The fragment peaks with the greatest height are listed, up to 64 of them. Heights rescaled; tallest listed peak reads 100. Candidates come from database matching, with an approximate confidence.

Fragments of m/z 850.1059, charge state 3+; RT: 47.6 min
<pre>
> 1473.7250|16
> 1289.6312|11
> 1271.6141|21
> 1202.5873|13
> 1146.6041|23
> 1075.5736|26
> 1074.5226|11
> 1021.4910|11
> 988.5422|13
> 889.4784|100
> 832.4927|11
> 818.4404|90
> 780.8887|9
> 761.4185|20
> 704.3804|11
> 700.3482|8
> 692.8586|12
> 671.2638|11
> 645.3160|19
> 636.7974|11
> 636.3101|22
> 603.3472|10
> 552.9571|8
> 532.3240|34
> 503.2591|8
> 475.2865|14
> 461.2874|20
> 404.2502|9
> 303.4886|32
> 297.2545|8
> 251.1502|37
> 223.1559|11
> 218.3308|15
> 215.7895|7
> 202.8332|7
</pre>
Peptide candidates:
* HLPIAPNDDTQSLASVAGGTGAAGTVK (prob. 99%)
Formula: C108H178N32O39
Precursor error: +1.2 ppm
Intensity explained: 82%
Cleavages seen: 15 of 26
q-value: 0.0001
Order taken from the database: H1-L2, P3-I4, P6-T10, G19-T20, G21-A22, G24-K27
Labelled peaks:
223.1559: a2
251.1502: b2
404.2502: y4
461.2874: b4
475.2865: y5
532.3240: b5
603.3472: y7
636.3101: b12-H2O^2+
636.7974: b12-NH3^2+
645.3160: b12^2+
671.2638: internal PNDDTQ
692.8586: b13-H2O^2+
761.4185: y9
780.8887: b15^2+
818.4404: y10
889.4784: y11
988.5422: y12
1074.5226: b10
1075.5736: y13
1146.6041: y14
1202.5873: b11
1271.6141: b12-H2O
1289.6312: b12
1473.7250: b14

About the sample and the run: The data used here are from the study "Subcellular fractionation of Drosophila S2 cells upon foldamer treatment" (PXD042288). The sample was sourced from Drosophila melanogaster. Digestion of the proteins employed trypsin. Acquisition details: instrument Q Exactive HF, fragmentation HCD.